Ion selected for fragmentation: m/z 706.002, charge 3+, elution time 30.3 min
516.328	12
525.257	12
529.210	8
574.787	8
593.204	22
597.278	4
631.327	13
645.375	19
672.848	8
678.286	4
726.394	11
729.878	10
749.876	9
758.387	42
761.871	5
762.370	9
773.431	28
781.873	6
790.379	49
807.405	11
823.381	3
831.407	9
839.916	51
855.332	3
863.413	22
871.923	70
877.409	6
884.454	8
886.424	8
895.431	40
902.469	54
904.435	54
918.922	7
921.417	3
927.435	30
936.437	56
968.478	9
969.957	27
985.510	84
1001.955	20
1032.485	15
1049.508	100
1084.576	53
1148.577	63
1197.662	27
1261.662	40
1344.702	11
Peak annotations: y4 = 516.328, y8 2+ = 525.257, y9 2+ = 574.787, y10 2+ = 631.327, y5 = 645.375, y12-CH4SO 2+ = 729.878, y13-CH4SO 2+ = 758.387, y12 2+ = 761.871, y6 = 773.431, y13-NH3 2+ = 781.873, y13 2+ = 790.379, y14-CH4SO 2+ = 839.916, b7 = 855.332, y14-NH3 2+ = 863.413, y14 2+ = 871.923, y7-H2O = 884.454, y7 = 902.469, y15-CH4SO 2+ = 904.435, y15-H2O 2+ = 927.435, y15 2+ = 936.437, y16-CH4SO 2+ = 969.957, y8-CH4SO = 985.510, y16 2+ = 1001.955, y8-NH3 = 1032.485, y8 = 1049.508, y9-CH4SO = 1084.576, y9 = 1148.577, y10-CH4SO = 1197.662, y10 = 1261.662, y11-CH4SO = 1344.702
Suggested sequence: LMEYGNM(ox)LVM(ox)EQENVKR (high)
Elemental formula: C88H146N24O30S3; Calculated mass: 2114.9799 Da; Matched intensity: 85%; Cleavages seen: 12 of 16; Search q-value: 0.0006; Measured neutral mass: 2114.984 Da

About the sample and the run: The sample was obtained from Arabidopsis thaliana. Enzyme: trypsin. These spectra were measured on Q Exactive.